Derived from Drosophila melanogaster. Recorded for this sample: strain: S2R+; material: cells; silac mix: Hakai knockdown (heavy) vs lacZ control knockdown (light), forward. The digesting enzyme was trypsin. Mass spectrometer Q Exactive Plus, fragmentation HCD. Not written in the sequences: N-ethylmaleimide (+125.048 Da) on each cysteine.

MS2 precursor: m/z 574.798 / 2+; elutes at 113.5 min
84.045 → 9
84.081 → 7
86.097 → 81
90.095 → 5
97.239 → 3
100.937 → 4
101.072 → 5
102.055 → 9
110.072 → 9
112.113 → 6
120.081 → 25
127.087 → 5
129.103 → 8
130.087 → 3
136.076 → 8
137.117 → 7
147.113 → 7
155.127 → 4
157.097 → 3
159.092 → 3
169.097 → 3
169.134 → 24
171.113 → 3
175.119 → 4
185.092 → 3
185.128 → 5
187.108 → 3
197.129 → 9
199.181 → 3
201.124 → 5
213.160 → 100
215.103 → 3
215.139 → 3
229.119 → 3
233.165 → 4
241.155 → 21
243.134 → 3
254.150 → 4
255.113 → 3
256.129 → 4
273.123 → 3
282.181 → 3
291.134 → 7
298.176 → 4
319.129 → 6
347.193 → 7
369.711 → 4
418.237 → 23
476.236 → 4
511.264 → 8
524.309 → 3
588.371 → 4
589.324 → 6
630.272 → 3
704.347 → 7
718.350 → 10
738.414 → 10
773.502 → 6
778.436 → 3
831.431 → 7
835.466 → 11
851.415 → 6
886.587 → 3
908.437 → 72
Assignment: (+26.02)-TIGFDIEAEK, probability 75% / something unlisted, probability 25%
Fragment matches: 84.05 imm. E-H2O | 84.08 imm. K-NH3 | 86.10 imm. L/I | 102.06 imm. E | 120.08 imm. F | 129.10 y(1)-H2O | 130.09 y(1)-NH3 | 147.11 y(1) | 171.11 IG internal | 201.12 DI-CO internal | 213.16 a(2) | 215.14 IE-CO internal | 229.12 DI internal | 241.16 b(2) | 243.13 IE internal | 298.18 b(3) | 347.19 y(3) | 476.24 y(4) | 511.26 y(9)++ | 589.32 y(5) | 704.35 y(6) | 851.42 y(7) | 908.44 y(8)